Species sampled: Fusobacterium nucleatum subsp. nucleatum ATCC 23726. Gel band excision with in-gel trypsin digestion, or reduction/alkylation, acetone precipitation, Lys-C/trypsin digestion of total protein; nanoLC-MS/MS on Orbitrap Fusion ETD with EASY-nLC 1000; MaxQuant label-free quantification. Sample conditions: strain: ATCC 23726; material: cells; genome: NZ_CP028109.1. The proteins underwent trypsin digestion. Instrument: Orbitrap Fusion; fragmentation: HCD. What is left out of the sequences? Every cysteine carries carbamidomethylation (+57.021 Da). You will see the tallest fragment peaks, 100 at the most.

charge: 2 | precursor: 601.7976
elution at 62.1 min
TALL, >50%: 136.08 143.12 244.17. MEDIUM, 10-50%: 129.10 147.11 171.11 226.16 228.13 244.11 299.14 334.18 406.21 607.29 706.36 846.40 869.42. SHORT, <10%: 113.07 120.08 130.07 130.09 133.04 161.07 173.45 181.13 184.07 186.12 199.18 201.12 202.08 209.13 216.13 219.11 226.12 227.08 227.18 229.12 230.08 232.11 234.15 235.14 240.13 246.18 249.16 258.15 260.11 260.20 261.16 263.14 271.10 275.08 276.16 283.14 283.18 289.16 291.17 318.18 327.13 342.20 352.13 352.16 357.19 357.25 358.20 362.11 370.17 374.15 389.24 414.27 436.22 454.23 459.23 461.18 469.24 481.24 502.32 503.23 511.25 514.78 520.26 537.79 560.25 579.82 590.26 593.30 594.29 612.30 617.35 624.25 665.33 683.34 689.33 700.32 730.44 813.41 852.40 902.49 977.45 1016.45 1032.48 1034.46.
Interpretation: GIYYVSNCVK
Reliability: 99%
Alternatives: none close
PTMs: only the fixed ones; Molecular formula: C54H83N13O16S; Theoretical neutral mass: 1201.5801 Da; Matched intensity: 57%; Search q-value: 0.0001; From protein: Peptidase, U32 family (yegQ, D5RCV1); Taxon: Fusobacterium nucleatum
Assigned peaks:
y1-H2O: 129.10
y1-NH3: 130.09
imm. C(cam): 133.04
imm. Y: 136.08
a2: 143.12
y1: 147.11
b2: 171.11
int. SN-H2O: 184.07
int. SN: 202.08
int. CV-CO: 232.11
int. YV-CO: 235.14
y2: 246.18
int. CV: 260.11
int. YV: 263.14
int. NC: 275.08
int. YY-CO: 299.14
int. YY: 327.13
b3: 334.18
int. SNC: 362.11
int. NCV: 374.15
y3: 406.21
int. VSNC: 461.18
y4-NH3: 503.23
y4: 520.26
y5-NH3: 590.26
y5: 607.29
b6-H2O: 665.33
b6: 683.34
y6-NH3: 689.33
y6: 706.36
y7-NH3: 852.40
y7: 869.42
y8: 1032.48
Likely also present: NDNKLDLLEK (2+, m/z 601.33): b2 230.08, y2 276.16, y3 389.24, y4 502.32, y5 617.35, b6 700.32, y6 730.44, b7 813.41